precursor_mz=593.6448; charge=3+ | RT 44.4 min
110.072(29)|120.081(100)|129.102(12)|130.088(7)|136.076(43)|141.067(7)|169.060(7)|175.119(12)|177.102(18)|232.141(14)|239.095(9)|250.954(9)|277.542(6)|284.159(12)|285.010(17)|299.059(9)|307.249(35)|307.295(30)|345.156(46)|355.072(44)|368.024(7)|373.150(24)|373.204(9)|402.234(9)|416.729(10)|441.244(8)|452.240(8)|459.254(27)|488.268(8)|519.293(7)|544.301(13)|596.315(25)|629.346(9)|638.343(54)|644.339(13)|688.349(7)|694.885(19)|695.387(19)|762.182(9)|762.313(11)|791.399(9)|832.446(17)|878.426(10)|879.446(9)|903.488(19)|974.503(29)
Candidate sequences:
1) EGGFLSTLAAHVHGPTGK (prob. 99%)
Elemental formula: C79H123N23O24 | Theoretical neutral mass: 1777.9111 Da | Mass error: +0.8 ppm | Intensity explained: 52% | Cleavages seen: 10 of 17 | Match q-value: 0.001 | Order not fixed by the main ion series: E1-F4, S6-T7, P15-K18
Ion assignments: {"imm. H": 110.072, "imm. F": 120.081, "y1-18": 129.102, "y1-17": 130.088, "b2-18": 169.060, "b4-18": 373.150, "y4": 402.234, "y8^2+": 416.729, "y5-18": 441.244, "y9^2+": 452.240, "y5": 459.254, "y11^2+": 544.301, "y6": 596.315, "y13-18^2+": 629.346, "y13^2+": 638.343, "y14^2+": 694.885, "y7": 695.387, "y8": 832.446, "y9": 903.488, "y10": 974.503}

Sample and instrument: Taxon: Ixodes ricinus. Conditions of this sample: material: whole tick protein extract (pooled ticks). The proteins were cleaved with trypsin. Setup: Q Exactive HF, HCD.